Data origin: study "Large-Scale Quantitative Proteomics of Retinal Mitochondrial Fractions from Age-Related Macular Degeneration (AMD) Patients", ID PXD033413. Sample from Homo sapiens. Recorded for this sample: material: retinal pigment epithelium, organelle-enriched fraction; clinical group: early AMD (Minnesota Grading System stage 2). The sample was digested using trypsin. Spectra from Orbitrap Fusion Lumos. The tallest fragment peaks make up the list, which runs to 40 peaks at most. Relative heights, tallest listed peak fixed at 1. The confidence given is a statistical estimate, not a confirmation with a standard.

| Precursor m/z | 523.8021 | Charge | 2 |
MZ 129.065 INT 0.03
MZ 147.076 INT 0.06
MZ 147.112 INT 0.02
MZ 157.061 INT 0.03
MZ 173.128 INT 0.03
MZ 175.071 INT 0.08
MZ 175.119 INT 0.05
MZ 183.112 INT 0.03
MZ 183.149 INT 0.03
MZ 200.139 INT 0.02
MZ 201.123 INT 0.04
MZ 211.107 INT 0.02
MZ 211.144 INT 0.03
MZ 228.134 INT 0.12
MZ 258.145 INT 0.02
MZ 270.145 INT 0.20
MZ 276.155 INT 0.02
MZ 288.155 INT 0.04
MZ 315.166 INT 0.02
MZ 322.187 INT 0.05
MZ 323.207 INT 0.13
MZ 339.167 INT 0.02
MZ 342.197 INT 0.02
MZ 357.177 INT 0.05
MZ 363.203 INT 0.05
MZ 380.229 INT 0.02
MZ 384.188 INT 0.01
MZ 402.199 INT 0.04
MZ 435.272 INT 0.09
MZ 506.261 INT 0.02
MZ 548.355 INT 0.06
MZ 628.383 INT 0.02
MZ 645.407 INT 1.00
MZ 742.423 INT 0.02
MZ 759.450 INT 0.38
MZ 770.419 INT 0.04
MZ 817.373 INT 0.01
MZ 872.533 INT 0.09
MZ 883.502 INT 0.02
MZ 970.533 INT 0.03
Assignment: SSLNPILFR (near certain)
PTMs: none; Molecular formula: C48H79N13O13; Bonds covered: 7 of 8; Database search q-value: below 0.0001; Protein match: Dolichyl-diphosphooligosaccharide--protein glycosyltransferase 48 kDa subunit (DDOST, P39656); Residues: 190-198; Precursor neutral mass: 1045.590 Da; Order not fixed by the main ion series: none
Fragment assignments:
MZ 129.065 INT 0.03 ?
MZ 147.076 INT 0.06 a2+
MZ 147.112 INT 0.02 ?
MZ 157.061 INT 0.03 b2-H2O+
MZ 173.128 INT 0.03 internal SL-CO
MZ 175.071 INT 0.08 b2+
MZ 175.119 INT 0.05 y1+
MZ 183.112 INT 0.03 internal SL-H2O
MZ 183.149 INT 0.03 internal PI-CO
MZ 200.139 INT 0.02 internal LN-CO
MZ 201.123 INT 0.04 internal SL
MZ 211.107 INT 0.02 ?
MZ 211.144 INT 0.03 internal PI
MZ 228.134 INT 0.12 internal LN
MZ 258.145 INT 0.02 ?
MZ 270.145 INT 0.20 b3-H2O+
MZ 276.155 INT 0.02 ?
MZ 288.155 INT 0.04 b3+
MZ 315.166 INT 0.02 internal SLN
MZ 322.187 INT 0.05 y2+
MZ 323.207 INT 0.13 y5++
MZ 339.167 INT 0.02 ?
MZ 342.197 INT 0.02 ?
MZ 357.177 INT 0.05 ?
MZ 363.203 INT 0.05 ?
MZ 380.229 INT 0.02 y6++
MZ 384.188 INT 0.01 b4-H2O+
MZ 402.199 INT 0.04 b4+
MZ 435.272 INT 0.09 y3+
MZ 506.261 INT 0.02 ?
MZ 548.355 INT 0.06 y4+
MZ 628.383 INT 0.02 y5-NH3+
MZ 645.407 INT 1.00 y5+
MZ 742.423 INT 0.02 y6-NH3+
MZ 759.450 INT 0.38 y6+
MZ 770.419 INT 0.04 ?
MZ 817.373 INT 0.01 ?
MZ 872.533 INT 0.09 y7+
MZ 883.502 INT 0.02 ?
MZ 970.533 INT 0.03 ?